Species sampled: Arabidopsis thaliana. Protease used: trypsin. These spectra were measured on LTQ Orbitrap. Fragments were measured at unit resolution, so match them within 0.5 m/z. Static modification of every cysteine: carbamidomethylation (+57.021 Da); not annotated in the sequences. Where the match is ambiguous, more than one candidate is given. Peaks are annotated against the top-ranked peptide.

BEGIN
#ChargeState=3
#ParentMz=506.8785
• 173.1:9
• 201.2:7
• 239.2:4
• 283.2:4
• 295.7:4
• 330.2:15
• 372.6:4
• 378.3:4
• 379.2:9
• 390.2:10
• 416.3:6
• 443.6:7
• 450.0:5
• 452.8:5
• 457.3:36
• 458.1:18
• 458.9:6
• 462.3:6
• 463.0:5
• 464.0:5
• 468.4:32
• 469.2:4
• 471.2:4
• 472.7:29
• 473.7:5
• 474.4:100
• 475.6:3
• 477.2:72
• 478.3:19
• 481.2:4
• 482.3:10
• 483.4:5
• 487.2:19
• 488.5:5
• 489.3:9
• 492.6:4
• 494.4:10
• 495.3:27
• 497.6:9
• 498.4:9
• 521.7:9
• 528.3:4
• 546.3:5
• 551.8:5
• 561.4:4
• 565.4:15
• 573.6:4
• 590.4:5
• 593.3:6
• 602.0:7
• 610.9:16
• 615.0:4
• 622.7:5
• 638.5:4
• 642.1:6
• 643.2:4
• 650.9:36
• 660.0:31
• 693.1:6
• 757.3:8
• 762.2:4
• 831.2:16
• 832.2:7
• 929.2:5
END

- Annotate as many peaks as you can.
  173.1 -> a2, 201.2 -> b2, 330.2 -> y6-98^2, 379.2 -> y6^2, 390.2 -> y3, 416.3 -> b8-98^2, 472.7 -> b9-98^2, 474.4 -> precursor-98^3, 477.2 -> y4, 478.3 -> y4+i, 487.2 -> y8^2, 521.7 -> b9^2, 528.3 -> b5-18, 546.3 -> b5, 551.8 -> y9^2, 565.4 -> b10^2, 590.4 -> y5, 610.9 -> y11-98^2, 650.9 -> y11-18^2, 660.0 -> y11^2, 757.3 -> y6, 762.2 -> b7, 831.2 -> b8-98, 832.2 -> b8-98+i, 929.2 -> b8

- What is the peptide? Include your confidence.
  1. SIDTESES[Phospho]ISQDK (0.95)

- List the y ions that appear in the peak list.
  y3, y4, y5, y6, y8, y9 and y11.

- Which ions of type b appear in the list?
  b2, b5, b7, b8, b9 and b10.

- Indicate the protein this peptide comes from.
  Transcriptional activator (DUF662) (At3g52920, Q8L9S7), residues 162 to 174; it is shared, with other genes numbering 1.